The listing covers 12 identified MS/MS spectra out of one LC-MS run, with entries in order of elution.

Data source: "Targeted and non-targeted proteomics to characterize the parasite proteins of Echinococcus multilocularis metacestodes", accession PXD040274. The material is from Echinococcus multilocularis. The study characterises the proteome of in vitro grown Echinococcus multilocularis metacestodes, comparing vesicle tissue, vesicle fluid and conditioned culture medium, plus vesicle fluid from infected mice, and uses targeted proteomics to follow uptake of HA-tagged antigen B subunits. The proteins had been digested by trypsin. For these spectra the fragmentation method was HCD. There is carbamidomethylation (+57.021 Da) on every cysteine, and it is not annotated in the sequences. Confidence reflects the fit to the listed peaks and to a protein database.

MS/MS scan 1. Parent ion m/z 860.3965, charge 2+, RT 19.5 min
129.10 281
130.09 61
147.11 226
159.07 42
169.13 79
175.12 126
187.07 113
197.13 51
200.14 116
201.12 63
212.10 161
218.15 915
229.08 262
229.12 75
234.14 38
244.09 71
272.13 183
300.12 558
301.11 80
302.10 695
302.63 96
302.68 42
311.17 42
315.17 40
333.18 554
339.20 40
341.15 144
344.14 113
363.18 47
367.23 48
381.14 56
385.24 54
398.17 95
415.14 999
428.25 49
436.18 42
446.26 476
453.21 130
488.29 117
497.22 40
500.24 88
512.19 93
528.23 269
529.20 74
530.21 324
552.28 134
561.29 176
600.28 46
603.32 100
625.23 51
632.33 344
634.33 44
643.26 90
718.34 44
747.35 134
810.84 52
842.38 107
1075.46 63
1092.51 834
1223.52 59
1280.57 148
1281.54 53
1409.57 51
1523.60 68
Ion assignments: y1 = 175.12 | y4 = 488.29 | y5 = 603.32 | y6 = 718.34 | y9 = 1092.51 | y11 = 1280.57 | y14++ = 810.84 | b2 = 197.13 | b3 = 311.17 | a2 = 169.13
What it could be:
* VPNEGMPNYDDNAKR - high, 90%
Error: +5.9 ppm | Share of listed intensity explained: 15% | Protein: Dnaj protein subfamily b 1 (EmuJ_000256000, A0A087W2H1) | Taxon: Echinococcus multilocularis | Precursor neutral mass: 1718.778 Da

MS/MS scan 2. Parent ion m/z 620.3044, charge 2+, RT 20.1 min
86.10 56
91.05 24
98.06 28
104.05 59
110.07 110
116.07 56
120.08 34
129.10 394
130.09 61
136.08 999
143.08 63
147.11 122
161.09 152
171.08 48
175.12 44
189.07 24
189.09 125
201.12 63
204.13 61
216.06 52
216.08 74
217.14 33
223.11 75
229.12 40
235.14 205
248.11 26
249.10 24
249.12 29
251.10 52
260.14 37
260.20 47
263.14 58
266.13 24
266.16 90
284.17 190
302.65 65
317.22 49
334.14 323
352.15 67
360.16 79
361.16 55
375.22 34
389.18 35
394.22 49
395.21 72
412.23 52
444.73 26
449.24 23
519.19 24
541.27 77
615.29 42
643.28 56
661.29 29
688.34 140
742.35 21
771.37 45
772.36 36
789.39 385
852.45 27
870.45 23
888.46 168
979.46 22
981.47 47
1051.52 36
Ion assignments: y1 = 147.11 | y2 = 284.17 | y3 = 412.23 | y4 = 541.27 | y5 = 688.34 | y6 = 789.39 | y7 = 888.46 | y7++ = 444.73 | y8 = 1051.52 | b2 = 189.09 | b3 = 352.15 | y1-H2O = 129.10 | y1-NH3 = 130.09 | y2-H2O = 266.16 | y3-H2O = 394.22 | y6-H2O = 771.37 | y6-NH3 = 772.36 | y7-H2O = 870.45 | b2-H2O = 171.08 | b3-H2O = 334.14 | a2 = 161.09 | int VT = 201.12 | int SY-CO = 223.11 | int YV-CO = 235.14 | int TF = 249.12 | int SY = 251.10 | int YV = 263.14 | imm H = 110.07 | imm F = 120.08 | imm Y = 136.08
What it could be:
* TSYVTFEQHK - very high, 99%
Error: +0.9 ppm | Share of listed intensity explained: 74% | Protein: Reticulocalbin-3 (EmuJ_000245300, A0A087W263) | Taxon: Echinococcus multilocularis | Precursor neutral mass: 1238.594 Da

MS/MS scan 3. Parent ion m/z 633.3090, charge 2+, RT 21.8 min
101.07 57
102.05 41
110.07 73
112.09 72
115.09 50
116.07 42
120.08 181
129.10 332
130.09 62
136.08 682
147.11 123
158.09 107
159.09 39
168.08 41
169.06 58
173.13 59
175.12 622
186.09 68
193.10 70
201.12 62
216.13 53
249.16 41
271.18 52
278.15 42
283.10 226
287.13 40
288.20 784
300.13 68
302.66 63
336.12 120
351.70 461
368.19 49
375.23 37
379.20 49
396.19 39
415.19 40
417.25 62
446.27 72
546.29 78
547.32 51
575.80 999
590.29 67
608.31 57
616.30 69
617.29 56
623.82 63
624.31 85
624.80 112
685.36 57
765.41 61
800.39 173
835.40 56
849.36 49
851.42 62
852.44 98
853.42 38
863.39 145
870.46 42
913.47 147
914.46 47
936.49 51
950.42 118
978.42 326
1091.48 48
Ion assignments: y1 = 175.12 | y2 = 288.20 | y3 = 417.25 | y4 = 546.29 | y5++ = 351.70 | y9++ = 575.80 | b3 = 336.12 | b8 = 978.42 | y1-NH3 = 158.09 | y2-NH3 = 271.18 | y5-NH3 = 685.36 | y6-NH3 = 800.39 | y7-NH3 = 913.47 | a8 = 950.42 | parent-H2O++ = 624.31 | parent-NH3++ = 624.80 | imm E = 102.05 | imm R-NH3 = 112.09 | imm Y = 136.08
What it could be:
* DGYLDREEIR - very high, 99%
Error: -1.1 ppm | Share of listed intensity explained: 61% | Protein: Reticulocalbin-3 (EmuJ_000245300, A0A087W263) | Taxon: Echinococcus multilocularis | Precursor neutral mass: 1264.603 Da

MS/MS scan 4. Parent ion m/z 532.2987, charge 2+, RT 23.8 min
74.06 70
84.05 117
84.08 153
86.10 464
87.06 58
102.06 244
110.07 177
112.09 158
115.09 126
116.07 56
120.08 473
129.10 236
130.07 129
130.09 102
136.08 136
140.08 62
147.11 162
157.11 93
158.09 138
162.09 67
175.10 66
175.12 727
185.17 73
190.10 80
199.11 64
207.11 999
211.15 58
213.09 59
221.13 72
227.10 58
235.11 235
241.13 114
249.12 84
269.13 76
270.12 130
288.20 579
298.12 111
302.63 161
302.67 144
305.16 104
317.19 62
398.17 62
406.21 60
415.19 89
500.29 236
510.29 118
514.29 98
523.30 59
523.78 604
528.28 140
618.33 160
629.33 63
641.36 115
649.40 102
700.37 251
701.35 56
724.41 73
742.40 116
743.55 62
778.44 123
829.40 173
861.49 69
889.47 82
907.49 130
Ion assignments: y1 = 175.12 | y5 = 649.40 | y6 = 778.44 | y7 = 907.49 | b3 = 415.19 | b4 = 528.28 | b5 = 641.36 | b6 = 742.40 | b7 = 889.47 | y1-H2O = 157.11 | y1-NH3 = 158.09 | y2-NH3 = 305.16 | y3-NH3 = 406.21 | b2-NH3 = 269.13 | b3-NH3 = 398.17 | a7 = 861.49 | parent-H2O++ = 523.30 | parent-NH3++ = 523.78 | imm T = 74.06 | imm E-H2O = 84.05 | imm L/I = 86.10 | imm E = 102.06 | imm R-NH3 = 112.09 | imm F = 120.08
What it could be:
* REEIITFR - very high, 99%
Error: +0.6 ppm | Share of listed intensity explained: 43% | Protein: Glutathione S transferase (EmuJ_000685900, A0A068Y7Y4) | Taxon: Echinococcus multilocularis | Precursor neutral mass: 1062.583 Da

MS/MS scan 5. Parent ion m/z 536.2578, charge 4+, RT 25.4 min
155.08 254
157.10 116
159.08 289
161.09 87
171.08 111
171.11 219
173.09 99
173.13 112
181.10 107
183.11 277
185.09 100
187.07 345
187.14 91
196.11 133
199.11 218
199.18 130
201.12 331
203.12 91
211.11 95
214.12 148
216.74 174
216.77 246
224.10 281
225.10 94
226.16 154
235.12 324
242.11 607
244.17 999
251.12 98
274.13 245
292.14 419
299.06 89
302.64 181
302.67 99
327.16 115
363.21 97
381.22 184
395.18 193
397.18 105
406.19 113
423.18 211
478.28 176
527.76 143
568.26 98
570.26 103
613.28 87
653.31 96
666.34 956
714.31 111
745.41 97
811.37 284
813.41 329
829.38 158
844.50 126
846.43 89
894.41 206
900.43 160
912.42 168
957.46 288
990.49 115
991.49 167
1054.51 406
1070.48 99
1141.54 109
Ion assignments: y2 = 244.17 | y3 = 381.22 | y4 = 478.28 | y6 = 666.34 | y7 = 813.41 | y9 = 957.46 | y10 = 1054.51 | y10++ = 527.76 | y11 = 1141.54 | b2 = 159.08 | b8 = 829.38 | y2-H2O = 226.16 | y3-H2O = 363.21 | b3-H2O = 242.11 | b8-H2O = 811.37 | b8-H2O++ = 406.19 | b9-H2O = 912.42 | int PG = 155.08 | int SP-CO = 157.10 | int TP-CO = 171.11 | int TA = 173.09 | int TP-H2O = 181.10 | int SP = 185.09 | int TP = 199.11 | int SH = 225.10 | int PH = 235.12 | int GPH = 292.14 | int MGPH = 423.18
What it could be:
* ASTPTFSHTASPGSFMGPHPK - very high, 99%
Error: +1.0 ppm | Share of listed intensity explained: 59% | Protein: Galectin carbohydrate recognition domain (EmuJ_000226500, A0A087W1R9) | Taxon: Echinococcus multilocularis | Precursor neutral mass: 2141.002 Da

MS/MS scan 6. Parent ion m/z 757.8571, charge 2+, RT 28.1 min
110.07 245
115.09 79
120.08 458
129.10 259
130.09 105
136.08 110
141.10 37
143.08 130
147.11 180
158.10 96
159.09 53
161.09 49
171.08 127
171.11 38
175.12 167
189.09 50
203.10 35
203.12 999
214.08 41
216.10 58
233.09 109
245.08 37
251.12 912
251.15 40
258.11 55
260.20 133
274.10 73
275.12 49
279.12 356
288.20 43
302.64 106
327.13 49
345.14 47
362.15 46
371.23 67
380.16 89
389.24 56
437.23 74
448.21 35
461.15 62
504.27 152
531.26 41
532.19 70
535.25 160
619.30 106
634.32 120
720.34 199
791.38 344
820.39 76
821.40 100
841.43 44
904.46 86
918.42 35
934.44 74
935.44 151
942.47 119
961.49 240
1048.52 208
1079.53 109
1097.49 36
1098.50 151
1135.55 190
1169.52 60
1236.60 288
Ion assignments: y1 = 147.11 | y2 = 260.20 | y3 = 389.24 | y4 = 504.27 | y5 = 619.30 | y6 = 720.34 | y7 = 791.38 | y8 = 904.46 | y9 = 961.49 | y10 = 1048.52 | y11 = 1135.55 | y12 = 1236.60 | b2 = 279.12 | b3 = 380.16 | y1-H2O = 129.10 | y1-NH3 = 130.09 | y3-H2O = 371.23 | b3-H2O = 362.15 | a2 = 251.12 | int TS-CO = 161.09 | int TS-H2O = 171.08 | int GL = 171.11 | int TS = 189.09 | int MT = 233.09 | int DE = 245.08 | int TDDE = 461.15 | imm F = 120.08
What it could be:
* FMTSSGLATDDEIK - very high, 99%
Error: +1.7 ppm | Share of listed intensity explained: 55% | Protein: Pyruvate dehydrogenase E1 component subunit alpha (A0A068Y8I5) | Taxon: Echinococcus multilocularis | Precursor neutral mass: 1513.700 Da
Apparently also in the isolation window: AASDAYNWVSSGER, charge 2, m/z 756.84; its peaks: b2 = 143.08 | y1 = 175.12 | b4 = 345.14 | y4 = 448.21 | y5 = 535.25 | y6 = 634.32 | y8 = 934.44

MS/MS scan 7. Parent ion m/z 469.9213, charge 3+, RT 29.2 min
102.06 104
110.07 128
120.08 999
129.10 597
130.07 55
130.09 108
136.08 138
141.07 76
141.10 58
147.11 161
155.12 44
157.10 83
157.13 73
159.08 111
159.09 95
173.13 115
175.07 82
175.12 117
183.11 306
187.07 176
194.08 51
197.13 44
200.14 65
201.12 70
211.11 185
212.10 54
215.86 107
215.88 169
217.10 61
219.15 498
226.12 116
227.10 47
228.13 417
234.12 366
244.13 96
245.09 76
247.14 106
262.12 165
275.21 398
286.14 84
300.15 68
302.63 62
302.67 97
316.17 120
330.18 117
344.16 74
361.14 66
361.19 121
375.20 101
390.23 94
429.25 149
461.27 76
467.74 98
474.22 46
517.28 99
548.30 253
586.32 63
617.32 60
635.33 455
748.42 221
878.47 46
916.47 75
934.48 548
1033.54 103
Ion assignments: y1 = 147.11 | y2 = 275.21 | y3 = 390.23 | y4 = 461.27 | y5 = 548.30 | y6 = 635.33 | y7 = 748.42 | y9 = 934.48 | y9++ = 467.74 | y10 = 1033.54 | y10++ = 517.28 | b2 = 228.13 | b3 = 375.20 | y1-H2O = 129.10 | y1-NH3 = 130.09 | y6-H2O = 617.32 | y9-H2O = 916.47 | b2-NH3 = 211.11 | a2 = 200.14 | int SA-H2O = 141.07 | int VG = 157.10 | int SA = 159.08 | int LS-CO = 173.13 | int SS = 175.07 | int LS-H2O = 183.11 | int GE = 187.07 | int LS = 201.12 | int FV-CO = 219.15 | int NF-CO = 234.12 | int DK = 244.13 | int FV = 247.14 | int NF = 262.12 | int VGE = 286.14 | int GEL = 300.15 | int SSAD = 361.14 | int NFV = 361.19 | imm E = 102.06 | imm F = 120.08
What it could be:
* LNFVGELSSADKK - very high, 99%
Error: +1.1 ppm | Share of listed intensity explained: 78% | Protein: type I protein arginine methyltransferase (EmuJ_001035900, A0A068YK34) | Taxon: Echinococcus multilocularis | Precursor neutral mass: 1406.742 Da

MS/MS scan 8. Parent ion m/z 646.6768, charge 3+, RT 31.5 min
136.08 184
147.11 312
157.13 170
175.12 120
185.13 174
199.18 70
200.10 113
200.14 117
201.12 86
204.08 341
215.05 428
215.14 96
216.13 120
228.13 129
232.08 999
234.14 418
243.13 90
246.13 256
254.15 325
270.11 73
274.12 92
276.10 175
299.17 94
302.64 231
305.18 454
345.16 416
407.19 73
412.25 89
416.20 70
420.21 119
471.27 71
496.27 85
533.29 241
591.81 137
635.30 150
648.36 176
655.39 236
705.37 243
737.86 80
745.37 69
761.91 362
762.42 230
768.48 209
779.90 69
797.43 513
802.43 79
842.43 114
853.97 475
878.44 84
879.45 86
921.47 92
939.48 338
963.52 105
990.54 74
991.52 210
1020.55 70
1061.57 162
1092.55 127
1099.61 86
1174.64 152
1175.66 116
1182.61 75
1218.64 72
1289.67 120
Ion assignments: y1 = 147.11 | y2 = 234.14 | y3 = 305.18 | y4 = 420.21 | y5 = 533.29 | y7 = 745.37 | y8 = 842.43 | y9 = 939.48 | y11 = 1182.61 | y11++ = 591.81 | y12++ = 648.36 | y13++ = 705.37 | y14++ = 761.91 | y15++ = 797.43 | y16++ = 853.97 | b2 = 232.08 | b3 = 345.16 | b4 = 416.20 | y2-H2O = 216.13 | y9-H2O = 921.47 | a2 = 204.08 | int LA-CO = 157.13 | int LA = 185.13 | int LN-CO = 200.14 | int LS = 201.12 | int LN = 228.13 | int CL-CO = 246.13 | int CL = 274.12 | int ALN = 299.17 | int PPPD = 407.19 | int NLSR = 471.27 | int PPPDID = 635.30
What it could be:
* ACLALNLSRPPPDIDASK - very high, 99%
Error: +2.3 ppm | Share of listed intensity explained: 63% | Protein: Protein FAM98A (EmuJ_000433700, A0A068Y4J4) | Taxon: Echinococcus multilocularis | Precursor neutral mass: 1937.009 Da

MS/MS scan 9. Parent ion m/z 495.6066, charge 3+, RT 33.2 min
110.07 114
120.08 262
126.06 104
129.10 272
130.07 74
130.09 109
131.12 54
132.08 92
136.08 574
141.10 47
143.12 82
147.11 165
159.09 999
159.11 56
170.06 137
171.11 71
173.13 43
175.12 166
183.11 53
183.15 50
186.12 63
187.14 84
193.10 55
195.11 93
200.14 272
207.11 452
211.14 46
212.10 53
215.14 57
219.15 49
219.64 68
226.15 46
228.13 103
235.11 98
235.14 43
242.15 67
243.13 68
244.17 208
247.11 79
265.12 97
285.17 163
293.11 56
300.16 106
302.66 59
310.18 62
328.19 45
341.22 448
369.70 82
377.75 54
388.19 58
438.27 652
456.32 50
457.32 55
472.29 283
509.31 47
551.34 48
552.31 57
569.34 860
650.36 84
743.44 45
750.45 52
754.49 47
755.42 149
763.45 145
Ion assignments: y1 = 147.11 | y2 = 244.17 | y3 = 341.22 | y3++ = 171.11 | y4 = 438.27 | y4++ = 219.64 | b2 = 293.11 | y1-H2O = 129.10 | y1-NH3 = 130.09 | y2-H2O = 226.15 | b3-H2O = 388.19 | a2 = 265.12 | int GLG = 228.13 | int LGA = 242.15 | int LEG = 300.16 | imm Y = 136.08
What it could be:
* EYLEGLGATIPPPK - high, 90%
Error: +3.9 ppm | Share of listed intensity explained: 33% | Protein: Mitochondrial import receptor subunit tom34 (EmuJ_000887500, A0A068Y8X6) | Taxon: Echinococcus multilocularis | Precursor neutral mass: 1483.798 Da

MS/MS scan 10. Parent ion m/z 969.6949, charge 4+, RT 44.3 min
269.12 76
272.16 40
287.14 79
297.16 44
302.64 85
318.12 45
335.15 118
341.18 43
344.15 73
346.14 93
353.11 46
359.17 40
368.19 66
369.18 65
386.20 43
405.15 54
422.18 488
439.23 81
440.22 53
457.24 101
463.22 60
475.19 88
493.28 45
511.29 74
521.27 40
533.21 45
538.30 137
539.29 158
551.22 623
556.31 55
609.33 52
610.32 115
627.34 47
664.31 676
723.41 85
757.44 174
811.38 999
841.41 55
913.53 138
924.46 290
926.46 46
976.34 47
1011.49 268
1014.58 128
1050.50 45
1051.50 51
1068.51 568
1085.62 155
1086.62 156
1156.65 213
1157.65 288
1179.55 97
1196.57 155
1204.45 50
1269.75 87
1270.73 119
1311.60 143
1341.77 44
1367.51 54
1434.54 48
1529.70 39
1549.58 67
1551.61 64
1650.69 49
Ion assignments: y2 = 335.15 | y3 = 422.18 | y4 = 551.22 | y5 = 664.31 | y6 = 811.38 | y7 = 924.46 | y8 = 1011.49 | y9 = 1068.51 | y10 = 1196.57 | y11 = 1311.60 | b5 = 457.24 | b6 = 556.31 | b7 = 627.34 | y2-NH3 = 318.12 | y3-NH3 = 405.15 | y4-H2O = 533.21 | y9-H2O = 1050.50 | y10-NH3 = 1179.55 | b5-H2O = 439.23 | b5-NH3 = 440.22 | b6-H2O = 538.30 | b6-NH3 = 539.29 | b7-H2O = 609.33 | b7-NH3 = 610.32 | b8-NH3 = 723.41 | int ANT-H2O = 269.12 | int TVA = 272.16 | int ANT = 287.14 | int DID = 344.15 | int VMD = 346.14 | int ANTV = 386.20 | int ALYD = 463.22 | int EVMD = 475.19 | y9-H2O 13C = 1051.50
What it could be:
* GIANTVALYDIDEDRCNGEVMDLDQGSLFLESCR - high, 90%
Error: +1.5 ppm | Share of listed intensity explained: 70% | Precursor neutral mass: 3874.750 Da
Apparently also in the isolation window: FAMCSAIAATGVPALVMAR, charge 2, m/z 969.00; its peaks: y7 = 757.44 | y9 = 913.53 | y10 = 1014.58 | y12 = 1156.65

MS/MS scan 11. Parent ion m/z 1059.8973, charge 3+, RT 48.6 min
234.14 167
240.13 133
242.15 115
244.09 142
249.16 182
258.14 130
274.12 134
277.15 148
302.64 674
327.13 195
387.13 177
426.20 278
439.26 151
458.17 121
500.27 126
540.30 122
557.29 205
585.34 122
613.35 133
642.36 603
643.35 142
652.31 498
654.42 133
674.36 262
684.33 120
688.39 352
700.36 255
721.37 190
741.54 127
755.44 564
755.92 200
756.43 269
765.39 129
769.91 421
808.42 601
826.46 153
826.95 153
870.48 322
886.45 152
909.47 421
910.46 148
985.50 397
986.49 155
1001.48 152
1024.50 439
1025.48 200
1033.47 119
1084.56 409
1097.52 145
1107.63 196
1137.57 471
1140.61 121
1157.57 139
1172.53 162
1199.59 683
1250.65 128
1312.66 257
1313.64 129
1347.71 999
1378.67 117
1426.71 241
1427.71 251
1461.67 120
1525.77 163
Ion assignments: y2 = 234.14 | y7 = 808.42 | y8 = 909.47 | y9 = 1024.50 | y10 = 1137.57 | y11 = 1250.65 | y12 = 1347.71 | y12++ = 674.36 | b4 = 500.27 | b5 = 613.35 | b7 = 886.45 | b12++ = 721.37 | int PIID = 439.26 | int PIIDT = 540.30
What it could be:
* LKEELSWLQENALYIPIIDTPSNYISK - high, 90%
Error: +1.7 ppm | Share of listed intensity explained: 28% | Protein: Dystrophins A:C:F:G:H (EmuJ_000067800, A0A087VXD5) | Taxon: Echinococcus multilocularis | Precursor neutral mass: 3176.670 Da

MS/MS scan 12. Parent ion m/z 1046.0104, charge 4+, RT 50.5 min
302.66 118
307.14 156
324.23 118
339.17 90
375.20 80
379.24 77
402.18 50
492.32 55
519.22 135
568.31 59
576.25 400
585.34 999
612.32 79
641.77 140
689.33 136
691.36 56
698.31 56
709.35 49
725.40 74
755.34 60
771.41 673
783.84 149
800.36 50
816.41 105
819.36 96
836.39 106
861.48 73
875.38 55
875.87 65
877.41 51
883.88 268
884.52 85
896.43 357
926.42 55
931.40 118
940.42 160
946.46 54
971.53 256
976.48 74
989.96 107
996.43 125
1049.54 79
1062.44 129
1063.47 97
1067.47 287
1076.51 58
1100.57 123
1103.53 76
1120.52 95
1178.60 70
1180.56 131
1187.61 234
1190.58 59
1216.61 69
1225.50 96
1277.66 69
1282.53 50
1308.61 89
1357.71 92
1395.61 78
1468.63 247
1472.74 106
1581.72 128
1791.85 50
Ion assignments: y3 = 375.20 | y5 = 585.34 | y6 = 771.41 | y8 = 971.53 | y9 = 1100.57 | y10 = 1187.61 | y12 = 1357.71 | y13 = 1472.74 | b6 = 800.36 | b7 = 931.40 | b8 = 1062.44 | b9 = 1225.50 | b10 = 1282.53 | b10++ = 641.77 | b11 = 1395.61 | b11++ = 698.31 | b12++ = 755.34 | b13++ = 783.84 | b14++ = 819.36 | b15++ = 883.88 | b16++ = 940.42 | b17++ = 989.96 | b19++ = 1120.52 | y5-NH3 = 568.31
What it could be:
* HHPQNWMMYGLNGAEIVFNPSATIDGLSESLWPIEAR - very high, 99%
Error: +4.5 ppm | Share of listed intensity explained: 50% | Protein: Beta-ureidopropionase (EmuJ_000482700, A0A068XZC7) | Taxon: Echinococcus multilocularis | Precursor neutral mass: 4180.012 Da